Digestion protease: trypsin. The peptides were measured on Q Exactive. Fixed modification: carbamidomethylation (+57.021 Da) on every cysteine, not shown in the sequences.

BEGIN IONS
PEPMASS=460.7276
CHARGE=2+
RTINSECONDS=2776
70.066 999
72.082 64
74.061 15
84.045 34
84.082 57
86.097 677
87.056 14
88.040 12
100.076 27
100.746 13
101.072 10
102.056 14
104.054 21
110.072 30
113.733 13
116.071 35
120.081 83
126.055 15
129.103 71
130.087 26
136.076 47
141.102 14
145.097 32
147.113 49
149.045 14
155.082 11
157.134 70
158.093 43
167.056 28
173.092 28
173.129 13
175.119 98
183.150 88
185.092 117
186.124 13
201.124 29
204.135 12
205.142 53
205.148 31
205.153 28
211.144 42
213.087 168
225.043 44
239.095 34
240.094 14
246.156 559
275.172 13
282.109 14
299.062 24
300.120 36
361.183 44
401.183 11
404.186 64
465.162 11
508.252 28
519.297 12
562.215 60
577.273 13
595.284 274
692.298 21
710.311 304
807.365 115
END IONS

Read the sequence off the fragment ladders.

Given a precursor m/z of 460.7276 and a charge of 2+, the neutral mass equals 919.441 Da.

Reading the y ions from the C-terminus, with water plus a proton (19.018) as the start:
y1 175.119: +156.101 = R
y2 246.156: +71.037 = A
y3 361.183: +115.027 = D
y4 508.252: +147.069 = F
y5 595.284: +87.032 = S
y6 710.311: +115.027 = D
y7 807.365: +97.054 = P
End of the y ladder to MH+: 113.08 = L/I

The matched sequence, LPDSFDAR, has a theoretical mass of 919.440 Da. These steps cannot tell L from I.

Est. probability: 99%
Interpreted peaks:
70.066  imm P
86.097  imm L/I
88.040  imm D
120.081  imm F
158.093  y1-NH3+
175.119  y1+
183.150  a2+
185.092  int. PD-CO
211.144  b2+
213.087  int. PD
246.156  y2+
282.109  int. PDS-H2O
300.120  int. PDS
361.183  y3+
404.186  y7++
465.162  int. DSFD
508.252  y4+
562.215  int. PDSFD
577.273  y5-H2O+
595.284  y5+
692.298  y6-H2O+
710.311  y6+
807.365  y7+